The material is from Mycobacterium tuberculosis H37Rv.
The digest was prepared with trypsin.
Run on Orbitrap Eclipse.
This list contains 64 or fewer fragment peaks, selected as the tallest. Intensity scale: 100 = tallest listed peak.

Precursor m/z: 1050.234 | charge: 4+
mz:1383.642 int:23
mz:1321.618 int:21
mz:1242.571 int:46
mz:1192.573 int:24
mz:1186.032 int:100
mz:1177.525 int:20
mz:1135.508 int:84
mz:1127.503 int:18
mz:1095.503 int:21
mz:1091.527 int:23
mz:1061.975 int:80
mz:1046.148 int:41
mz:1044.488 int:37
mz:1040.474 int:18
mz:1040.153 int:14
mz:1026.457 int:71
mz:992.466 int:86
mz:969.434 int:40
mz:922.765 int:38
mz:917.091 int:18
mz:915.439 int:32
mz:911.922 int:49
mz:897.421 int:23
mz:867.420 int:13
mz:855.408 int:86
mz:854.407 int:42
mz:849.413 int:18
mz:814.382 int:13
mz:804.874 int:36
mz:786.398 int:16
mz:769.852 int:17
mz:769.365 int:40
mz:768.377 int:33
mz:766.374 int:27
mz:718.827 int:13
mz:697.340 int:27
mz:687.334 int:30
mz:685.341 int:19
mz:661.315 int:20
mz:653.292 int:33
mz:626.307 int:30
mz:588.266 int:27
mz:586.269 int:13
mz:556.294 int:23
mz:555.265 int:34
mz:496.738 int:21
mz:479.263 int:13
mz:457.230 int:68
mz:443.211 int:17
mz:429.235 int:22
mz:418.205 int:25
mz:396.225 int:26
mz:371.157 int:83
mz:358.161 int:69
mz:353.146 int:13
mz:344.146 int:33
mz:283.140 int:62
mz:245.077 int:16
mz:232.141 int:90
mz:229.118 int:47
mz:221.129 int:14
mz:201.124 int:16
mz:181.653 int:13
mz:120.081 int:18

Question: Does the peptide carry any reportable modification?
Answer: The answer is no.

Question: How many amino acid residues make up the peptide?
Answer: Number of residues: 40.

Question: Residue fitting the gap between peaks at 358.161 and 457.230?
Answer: The match is valine (V): gap 99.069, residue mass 99.068.

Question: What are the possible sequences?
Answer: {"LDEVVEETFPASDPGQLTFANDDVATDETVHSAAAHADGR": "very high"}

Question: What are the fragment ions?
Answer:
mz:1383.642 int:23 [y27^2]
mz:1321.618 int:21 [y13]
mz:1242.571 int:46 [y24^2]
mz:1192.573 int:24 [y12]
mz:1186.032 int:100 [y23^2]
mz:1177.525 int:20 [y23-17^2]
mz:1135.508 int:84 [y22^2]
mz:1127.503 int:18 [unknown]
mz:1095.503 int:21 [unknown]
mz:1091.527 int:23 [y11]
mz:1061.975 int:80 [y21^2]
mz:1046.148 int:41 [y31^3]
mz:1044.488 int:37 [b9-18]
mz:1040.474 int:18 [unknown]
mz:1040.153 int:14 [unknown]
mz:1026.457 int:71 [y20^2]
mz:992.466 int:86 [y10]
mz:969.434 int:40 [y19^2]
mz:922.765 int:38 [y27^3]
mz:917.091 int:18 [unknown]
mz:915.439 int:32 [b8]
mz:911.922 int:49 [y18^2]
mz:897.421 int:23 [b8-18]
mz:867.420 int:13 [unknown]
mz:855.408 int:86 [y9]
mz:854.407 int:42 [y17^2]
mz:849.413 int:18 [unknown]
mz:814.382 int:13 [b7]
mz:804.874 int:36 [y16^2]
mz:786.398 int:16 [unknown]
mz:769.852 int:17 [unknown]
mz:769.365 int:40 [unknown]
mz:768.377 int:33 [y8]
mz:766.374 int:27 [unknown]
mz:718.827 int:13 [y14^2]
mz:697.340 int:27 [y7]
mz:687.334 int:30 [unknown]
mz:685.341 int:19 [b6]
mz:661.315 int:20 [y13^2]
mz:653.292 int:33 [unknown]
mz:626.307 int:30 [y6]
mz:588.266 int:27 [unknown]
mz:586.269 int:13 [unknown]
mz:556.294 int:23 [b5]
mz:555.265 int:34 [y5]
mz:496.738 int:21 [y10^2]
mz:479.263 int:13 [unknown]
mz:457.230 int:68 [b4]
mz:443.211 int:17 [int(DEVV)]
mz:429.235 int:22 [a4]
mz:418.205 int:25 [y4]
mz:396.225 int:26 [int(PGQL)]
mz:371.157 int:83 [int(PASD)]
mz:358.161 int:69 [b3]
mz:353.146 int:13 [unknown]
mz:344.146 int:33 [int(DEV)]
mz:283.140 int:62 [int(PGQ)]
mz:245.077 int:16 [int(DE)]
mz:232.141 int:90 [y2]
mz:229.118 int:47 [b2]
mz:221.129 int:14 [unknown]
mz:201.124 int:16 [a2]
mz:181.653 int:13 [unknown]
mz:120.081 int:18 [immonium F]

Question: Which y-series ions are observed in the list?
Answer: y2, y4, y5, y6, y7, y8, y9, y10, y11, y12, y13, y14, y16, y17, y18, y19, y20, y21, y22, y23, y24, y27 and y31.

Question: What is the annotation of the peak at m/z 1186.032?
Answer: The ion observed at m/z 1186.032 is y23^2. It represents the last 23 residues (TFANDDVATDETVHSAAAHADGR), charge 2+.